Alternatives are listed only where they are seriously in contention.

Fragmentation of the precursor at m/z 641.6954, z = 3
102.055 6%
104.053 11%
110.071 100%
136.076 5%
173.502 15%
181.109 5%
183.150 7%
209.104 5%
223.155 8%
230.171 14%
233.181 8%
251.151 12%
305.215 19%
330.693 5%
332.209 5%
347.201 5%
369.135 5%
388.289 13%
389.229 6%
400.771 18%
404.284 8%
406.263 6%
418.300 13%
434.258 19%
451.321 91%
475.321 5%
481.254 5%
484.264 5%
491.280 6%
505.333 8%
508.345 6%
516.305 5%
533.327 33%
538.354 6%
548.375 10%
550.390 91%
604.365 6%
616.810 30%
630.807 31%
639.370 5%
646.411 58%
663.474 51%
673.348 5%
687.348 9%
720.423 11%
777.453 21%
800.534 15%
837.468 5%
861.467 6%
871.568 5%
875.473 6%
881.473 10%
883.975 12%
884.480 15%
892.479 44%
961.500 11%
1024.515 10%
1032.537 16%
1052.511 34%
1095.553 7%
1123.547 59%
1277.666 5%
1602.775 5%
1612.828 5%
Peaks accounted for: 451.32 -> y1+ +K[+304.2071] | 550.39 -> y2+ +V | 663.47 -> y3+ +L | 800.53 -> y4+ +H | 400.77 -> y4++ | 871.57 -> y5+ +A | 516.31 -> y6++ +C[+57.0215] | 1277.67 -> y8+ +MD | 434.26 -> b1+ +[+304.2071]-E | 533.33 -> b2+ +V | 646.41 -> b3+ +L | 777.45 -> b4+ +M | 892.48 -> b5+ +D | 1052.51 -> b6+ +C[+57.0215] | 1123.55 -> b7+ +A | 630.81 -> b8++ +H | 687.35 -> b9++ +L | 406.26 -> a1+ | 505.33 -> a2+ | 1024.52 -> a6+ | 1095.55 -> a7+ | 181.11 -> int AH-CO | 209.10 -> int AH | 223.16 -> int HL-CO | 251.15 -> int HL | 369.14 -> int C[+57.0215]AH | 102.06 -> immonium E | 104.05 -> immonium M | 110.07 -> immonium H | 305.22 -> whole tag
Putative peptide: [+304.2071]-EVLMDC[+57.0215]AHLVK[+304.2071]
Assignment confidence: 99%
Modifications: a TMTpro tag on the N-terminus, carbamidomethylation on C6 and a TMTpro tag on K11 | Calculated mass: 1922.0615 Da | Bonds covered: 10 of 10 | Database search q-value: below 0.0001 | Protein's organism: Mus musculus | Neutral mass: 1922.064 Da | Order not shown by the fragments: none

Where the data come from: The biological material was derived from Mus musculus. Proteolysis: trypsin. The instrument in this experiment was Orbitrap Fusion; ions were fragmented by HCD.